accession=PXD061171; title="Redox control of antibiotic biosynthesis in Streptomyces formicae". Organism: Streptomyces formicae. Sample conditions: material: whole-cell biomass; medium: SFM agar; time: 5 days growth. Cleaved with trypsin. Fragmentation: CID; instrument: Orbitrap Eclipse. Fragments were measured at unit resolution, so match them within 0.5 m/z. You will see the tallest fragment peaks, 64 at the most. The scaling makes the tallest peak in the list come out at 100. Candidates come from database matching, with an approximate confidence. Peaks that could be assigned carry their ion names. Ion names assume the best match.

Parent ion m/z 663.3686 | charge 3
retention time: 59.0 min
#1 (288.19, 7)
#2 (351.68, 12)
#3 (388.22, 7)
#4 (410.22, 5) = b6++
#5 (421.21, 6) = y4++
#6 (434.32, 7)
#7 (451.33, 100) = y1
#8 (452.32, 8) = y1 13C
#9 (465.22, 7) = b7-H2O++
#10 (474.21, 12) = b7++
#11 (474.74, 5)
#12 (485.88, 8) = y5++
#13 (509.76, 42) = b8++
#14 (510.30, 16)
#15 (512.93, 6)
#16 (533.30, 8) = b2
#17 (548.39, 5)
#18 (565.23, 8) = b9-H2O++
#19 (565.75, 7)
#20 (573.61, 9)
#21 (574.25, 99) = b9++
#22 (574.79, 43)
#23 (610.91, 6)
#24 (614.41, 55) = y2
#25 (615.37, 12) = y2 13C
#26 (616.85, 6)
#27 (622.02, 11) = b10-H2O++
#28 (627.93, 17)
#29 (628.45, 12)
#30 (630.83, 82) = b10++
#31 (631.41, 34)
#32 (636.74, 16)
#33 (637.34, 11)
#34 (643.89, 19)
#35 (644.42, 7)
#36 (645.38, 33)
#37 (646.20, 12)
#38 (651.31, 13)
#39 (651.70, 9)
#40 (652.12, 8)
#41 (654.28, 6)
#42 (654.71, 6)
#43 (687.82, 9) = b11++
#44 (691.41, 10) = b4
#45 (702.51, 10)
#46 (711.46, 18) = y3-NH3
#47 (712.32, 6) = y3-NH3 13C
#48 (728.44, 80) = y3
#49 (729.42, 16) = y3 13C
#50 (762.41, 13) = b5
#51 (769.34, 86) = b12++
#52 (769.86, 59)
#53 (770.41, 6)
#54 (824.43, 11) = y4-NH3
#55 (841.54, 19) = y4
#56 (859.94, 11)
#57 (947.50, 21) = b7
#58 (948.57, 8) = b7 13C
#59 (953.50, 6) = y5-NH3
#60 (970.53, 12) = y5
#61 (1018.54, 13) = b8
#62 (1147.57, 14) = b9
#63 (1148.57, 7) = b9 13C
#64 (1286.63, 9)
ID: (tmtpro)-EVGTAGQAEINYK(tmtpro)
Confidence in the match: very strong, 99%
Competing matches: none
Modified residues: a TMTpro tag on the N-terminus and a TMTpro tag on K13
Calculated mass: 1987.0872 Da
Error: -1.6 ppm
Cleavages seen: 10 of 12
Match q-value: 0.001